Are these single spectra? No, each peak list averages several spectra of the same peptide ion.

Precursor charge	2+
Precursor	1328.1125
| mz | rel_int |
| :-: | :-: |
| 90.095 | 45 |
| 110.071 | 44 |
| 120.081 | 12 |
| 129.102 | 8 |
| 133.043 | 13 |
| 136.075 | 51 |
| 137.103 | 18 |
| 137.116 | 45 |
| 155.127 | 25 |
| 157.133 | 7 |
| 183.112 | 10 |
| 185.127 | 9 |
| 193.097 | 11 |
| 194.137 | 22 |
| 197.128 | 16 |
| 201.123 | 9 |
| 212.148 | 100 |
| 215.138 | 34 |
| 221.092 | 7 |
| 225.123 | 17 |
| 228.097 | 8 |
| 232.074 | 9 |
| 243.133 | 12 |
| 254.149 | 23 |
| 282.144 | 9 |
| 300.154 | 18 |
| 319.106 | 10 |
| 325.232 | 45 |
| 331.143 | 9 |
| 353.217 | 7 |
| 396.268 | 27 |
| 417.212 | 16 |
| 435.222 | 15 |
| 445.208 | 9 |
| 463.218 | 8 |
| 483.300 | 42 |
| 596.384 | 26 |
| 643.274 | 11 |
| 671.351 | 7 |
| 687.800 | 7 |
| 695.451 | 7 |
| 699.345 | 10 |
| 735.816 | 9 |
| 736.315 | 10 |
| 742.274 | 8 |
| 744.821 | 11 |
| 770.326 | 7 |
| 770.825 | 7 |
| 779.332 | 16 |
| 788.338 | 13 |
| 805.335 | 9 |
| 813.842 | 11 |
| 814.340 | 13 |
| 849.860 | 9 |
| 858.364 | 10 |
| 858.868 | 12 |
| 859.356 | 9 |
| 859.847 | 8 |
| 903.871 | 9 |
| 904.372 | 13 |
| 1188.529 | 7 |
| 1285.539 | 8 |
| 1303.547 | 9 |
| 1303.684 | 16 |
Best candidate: EIGYVHSD[+57.0215]M[+57.0215]GFDANSC[+57.0215]AVLSAIGK (confidence 0.20); EIGYVHSDM[+57.0215]GFD[+57.0215]ANSC[+57.0215]AVLSAIGK (confidence 0.20); EIGYVH[+57.0215]SDM[+57.0215]GFDANSC[+57.0215]AVLSAIGK (confidence 0.15)
The peaks do not settle the modification site.
Labelled peaks (first sequence): 110.071 immonium H; 120.081 immonium F; 129.102 y1-H2O; 133.043 immonium C(cam); 136.075 immonium Y; 215.138 a2; 225.123 b2-H2O; 243.133 b2; 282.144 b3-H2O; 300.154 b3; 319.106 int(SC[+57.0215]A); 331.143 int(C[+57.0215]AV); 435.222 a4; 445.208 b4-H2O; 463.218 b4; 671.351 a6; 699.345 b6

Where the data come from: This one is from Escherichia coli. Ions fragmented via HCD.